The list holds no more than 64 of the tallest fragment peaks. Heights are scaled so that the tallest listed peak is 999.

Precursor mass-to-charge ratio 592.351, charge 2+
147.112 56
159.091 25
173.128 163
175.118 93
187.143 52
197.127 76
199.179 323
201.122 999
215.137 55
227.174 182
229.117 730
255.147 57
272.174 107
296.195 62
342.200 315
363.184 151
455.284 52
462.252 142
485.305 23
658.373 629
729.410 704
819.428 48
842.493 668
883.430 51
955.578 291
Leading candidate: DIILAPVVSEK [high]
Mods: none | Molecular formula: C54H94N12O17 | Monoisotopic mass: 1182.6860 Da | Share of listed intensity explained: 89% | Bond coverage: 7 of 10 | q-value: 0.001
Fragment assignments:
m/z 147.112: y1
m/z 197.127: internal PV
m/z 199.179: internal II-28
m/z 201.122: a2
m/z 227.174: internal II
m/z 229.117: b2
m/z 296.195: internal PVV
m/z 342.200: b3
m/z 363.184: y3
m/z 455.284: b4
m/z 462.252: y4
m/z 658.373: y6
m/z 729.410: y7
m/z 842.493: y8
m/z 955.578: y9

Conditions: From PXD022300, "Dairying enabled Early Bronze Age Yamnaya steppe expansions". The sample: organism: Homo sapiens; material: dental calculus (ancient). Cleavage enzyme: trypsin. The instrument used was Q Exactive HF.